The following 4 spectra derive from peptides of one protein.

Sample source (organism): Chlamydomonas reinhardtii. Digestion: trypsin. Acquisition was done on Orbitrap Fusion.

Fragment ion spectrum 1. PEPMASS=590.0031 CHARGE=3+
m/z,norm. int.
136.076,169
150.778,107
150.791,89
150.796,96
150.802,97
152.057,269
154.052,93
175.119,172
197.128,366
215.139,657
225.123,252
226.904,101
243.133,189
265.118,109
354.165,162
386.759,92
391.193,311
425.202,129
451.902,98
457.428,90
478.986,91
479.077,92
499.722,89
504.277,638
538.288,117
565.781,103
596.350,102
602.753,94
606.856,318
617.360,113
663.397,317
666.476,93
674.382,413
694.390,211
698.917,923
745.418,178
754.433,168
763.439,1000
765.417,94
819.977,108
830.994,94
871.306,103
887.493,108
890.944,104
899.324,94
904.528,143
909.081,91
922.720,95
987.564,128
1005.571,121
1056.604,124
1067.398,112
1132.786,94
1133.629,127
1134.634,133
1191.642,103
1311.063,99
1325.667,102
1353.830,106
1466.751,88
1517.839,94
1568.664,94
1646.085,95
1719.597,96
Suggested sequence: ELEALRPLTAGILSER
Reliability: 99%
Fragment ions: y1 (175.119), a2 (215.139), b2-H2O (225.123), b2 (243.133), b3-H2O (354.165), y3 (391.193), b4-H2O (425.202), y4 (504.277), b5-H2O (538.288), y11^2 (606.856), y5 (617.360), y12^2 (663.397), y6 (674.382), b6-H2O (694.390), y13^2 (698.917), y7 (745.418), y14-H2O^2 (754.433), y14^2 (763.439), y15^2 (819.977), b8-H2O (904.528), b9-H2O (1005.571), y10 (1056.604), b11-H2O (1133.629), b11-H2O 13C (1134.634)

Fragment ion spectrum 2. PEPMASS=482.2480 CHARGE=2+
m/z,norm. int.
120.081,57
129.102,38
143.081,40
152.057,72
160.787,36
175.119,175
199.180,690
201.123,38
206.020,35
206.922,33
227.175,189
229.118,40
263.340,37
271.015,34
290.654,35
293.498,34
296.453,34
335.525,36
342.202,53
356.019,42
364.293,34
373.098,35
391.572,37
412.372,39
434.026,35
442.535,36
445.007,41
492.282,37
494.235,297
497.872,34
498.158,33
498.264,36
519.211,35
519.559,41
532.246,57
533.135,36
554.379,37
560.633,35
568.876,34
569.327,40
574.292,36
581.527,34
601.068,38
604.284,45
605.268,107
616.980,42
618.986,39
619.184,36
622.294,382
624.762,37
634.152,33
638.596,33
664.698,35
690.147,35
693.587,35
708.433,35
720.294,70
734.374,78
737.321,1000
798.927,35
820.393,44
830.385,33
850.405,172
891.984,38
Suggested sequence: LLDQGFDR
Reliability: 99%
Fragment ions: Imm-F (120.081), y1 (175.119), a2 (199.180), int LD-CO (201.123), b2 (227.175), int LD (229.118), b3 (342.202), y4 (494.235), y5-H2O (604.284), y5-NH3 (605.268), y5 (622.294), y6-NH3 (720.294), y6 (737.321), y7 (850.405)

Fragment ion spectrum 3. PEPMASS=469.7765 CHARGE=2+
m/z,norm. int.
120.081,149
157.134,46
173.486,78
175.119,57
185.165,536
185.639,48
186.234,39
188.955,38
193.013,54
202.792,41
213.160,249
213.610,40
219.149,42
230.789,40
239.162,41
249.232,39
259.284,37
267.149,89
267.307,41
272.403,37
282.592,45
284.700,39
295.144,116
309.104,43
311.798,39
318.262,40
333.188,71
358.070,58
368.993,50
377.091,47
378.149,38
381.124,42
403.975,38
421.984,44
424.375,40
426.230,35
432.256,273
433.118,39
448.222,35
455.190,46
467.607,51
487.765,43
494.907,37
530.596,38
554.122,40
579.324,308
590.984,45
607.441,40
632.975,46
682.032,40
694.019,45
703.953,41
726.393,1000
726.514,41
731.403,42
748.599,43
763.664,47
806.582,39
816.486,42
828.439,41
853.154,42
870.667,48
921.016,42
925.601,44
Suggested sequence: IVFFVASR
Reliability: 99%
Fragment ions: Imm-F (120.081), y1 (175.119), a2 (185.165), b2 (213.160), int FF-CO (267.149), int FF (295.144), y3 (333.188), y4 (432.256), y5 (579.324), y6 (726.393)

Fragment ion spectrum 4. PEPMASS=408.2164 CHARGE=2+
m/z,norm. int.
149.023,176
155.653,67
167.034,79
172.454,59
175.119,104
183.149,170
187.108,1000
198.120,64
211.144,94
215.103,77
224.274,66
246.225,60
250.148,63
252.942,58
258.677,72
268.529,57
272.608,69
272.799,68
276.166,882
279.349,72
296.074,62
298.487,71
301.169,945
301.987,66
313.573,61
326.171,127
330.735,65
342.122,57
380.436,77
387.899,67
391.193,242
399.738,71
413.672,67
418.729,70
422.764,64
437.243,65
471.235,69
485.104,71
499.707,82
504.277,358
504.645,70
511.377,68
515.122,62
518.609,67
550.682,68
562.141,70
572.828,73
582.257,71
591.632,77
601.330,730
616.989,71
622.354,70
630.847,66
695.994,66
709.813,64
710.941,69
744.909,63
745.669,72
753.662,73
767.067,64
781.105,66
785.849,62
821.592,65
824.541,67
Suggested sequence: DVPLDTR
Reliability: 99%
Fragment ions: y1 (175.119), int PL-CO (183.149), a2 (187.108), int PL (211.144), b2 (215.103), y2 (276.166), y5^2 (301.169), int PLD (326.171), y3 (391.193), y4 (504.277), y5 (601.330)

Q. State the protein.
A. 5-oxoprolinase (CHLRE_07g325748v5, A0A2K3DJF9).

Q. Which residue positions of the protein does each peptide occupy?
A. DVPLDTR (66-72), LLDQGFDR (609-616), IVFFVASR (975-982), ELEALRPLTAGILSER (1315-1330).

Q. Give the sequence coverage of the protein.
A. Coverage: 39 of 1441 residues, 3%.